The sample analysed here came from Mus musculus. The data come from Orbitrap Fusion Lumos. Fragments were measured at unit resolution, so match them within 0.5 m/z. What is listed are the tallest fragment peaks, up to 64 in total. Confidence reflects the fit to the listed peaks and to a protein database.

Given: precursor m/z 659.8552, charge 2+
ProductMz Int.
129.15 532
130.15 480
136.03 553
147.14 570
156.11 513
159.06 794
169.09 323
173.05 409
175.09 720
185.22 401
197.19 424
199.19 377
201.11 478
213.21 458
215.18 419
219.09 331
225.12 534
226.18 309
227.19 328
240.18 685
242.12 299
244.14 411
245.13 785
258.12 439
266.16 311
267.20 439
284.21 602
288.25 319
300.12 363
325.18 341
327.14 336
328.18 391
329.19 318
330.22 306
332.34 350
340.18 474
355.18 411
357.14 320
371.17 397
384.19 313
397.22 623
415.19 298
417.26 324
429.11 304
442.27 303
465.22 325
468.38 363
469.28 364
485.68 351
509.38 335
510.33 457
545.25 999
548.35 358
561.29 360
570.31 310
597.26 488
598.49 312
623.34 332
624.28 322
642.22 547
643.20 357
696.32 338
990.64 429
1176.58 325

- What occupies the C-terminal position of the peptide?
  H = histidine.

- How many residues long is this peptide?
  Peptide length = 11 residues.

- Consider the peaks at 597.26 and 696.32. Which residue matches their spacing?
  Observed 99.06, residue mass 99.07, matched to valine (V).

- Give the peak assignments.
  y1+ 156.11 | a2+ 197.19 | b2+ 225.12 | y2-H2O+ 266.16 | y2+ 284.21 | b3+ 340.18 | y3+ 397.22 | b4+ 469.28 | y4+ 510.33 | b5+ 597.26 | y5+ 623.34 | b6+ 696.32

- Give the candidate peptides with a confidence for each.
  (-17.03)-QLDEQVLLLQH
Match confidence: 0.99

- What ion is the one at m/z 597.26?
  That peak, m/z 597.26, is b5+: the first 5 residues (QLDEQ), charge 1+.

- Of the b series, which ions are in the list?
  b2, b3, b4, b5 and b6.

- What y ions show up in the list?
  y1, y2, y3, y4 and y5.